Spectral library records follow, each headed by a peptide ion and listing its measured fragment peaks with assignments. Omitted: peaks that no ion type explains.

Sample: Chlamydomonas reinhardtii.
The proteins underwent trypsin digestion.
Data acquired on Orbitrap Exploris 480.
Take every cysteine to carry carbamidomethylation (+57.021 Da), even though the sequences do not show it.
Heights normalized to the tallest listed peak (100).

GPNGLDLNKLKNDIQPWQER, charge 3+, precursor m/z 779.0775
715.353 [100] y5
175.120 [35] y1
781.376 [29] b8
843.412 [26] y6
956.495 [16] y7
826.389 [10] y6-NH3
269.124 [9] b3
413.203 [9] y6-H2O(2+)
326.148 [9] b4
432.222 [9] y3
304.163 [9] y2
618.304 [8] y4
422.205 [8] y6(2+)
252.099 [6] b3-NH3
286.140 [6] internal-GLD
698.332 [6] y5-NH3
Est. probability: 0.99

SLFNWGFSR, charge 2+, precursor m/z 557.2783
173.129 [100] a2
913.433 [99] y7
766.364 [73] y6
652.322 [59] y5
466.242 [50] y4
201.124 [35] b2
262.119 [17] internal-FN
548.765 [12] prec-NH3(2+)
896.408 [12] y7-NH3
749.339 [10] y6-NH3
409.220 [9] y3
175.120 [8] y1
159.092 [7] Imm-W
448.706 [6] y7-NH3(2+)
348.192 [5] b3
262.151 [5] y2
462.237 [3] b4
635.296 [3] y5-NH3
234.125 [3] internal-FN-CO
245.126 [2] y2-NH3
273.136 [2] internal-NW-CO
457.222 [2] y7(2+)
301.131 [2] internal-NW
392.195 [2] y3-NH3
Est. probability: 0.99

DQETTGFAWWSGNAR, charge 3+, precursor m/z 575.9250
159.092 [100] Imm-W
504.253 [52] y5
690.333 [35] y6
417.221 [14] y4
244.093 [11] b2
175.119 [11] y1
876.409 [8] y7
258.125 [3] internal-AW
227.067 [3] b2-NH3
487.229 [3] y5-NH3
337.158 [3] y6-NH3(2+)
373.136 [3] b3
158.093 [3] y1-NH3
246.157 [3] y2
673.311 [3] y6-NH3
185.094 [2] internal-TT-H2O
360.199 [2] y3
203.103 [2] internal-TT
229.130 [2] y2-NH3
343.173 [2] y3-NH3
226.084 [2] b2-H2O
306.145 [2] internal-TGF
172.073 [2] internal-GN
258.110 [2] internal-QE
832.354 [2] b8-H2O
Est. probability: 0.99

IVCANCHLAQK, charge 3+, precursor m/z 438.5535
185.165 [100] a2
147.113 [55] y1
551.251 [40] y9(2+)
870.426 [32] y7
941.470 [23] y8
346.210 [23] y3
258.145 [20] y2-NH3
459.294 [18] y4
213.161 [18] b2
542.739 [16] y9-NH3(2+)
756.386 [15] y6
596.351 [15] y5
575.277 [14] b10-H2O(2+)
Est. probability: 0.99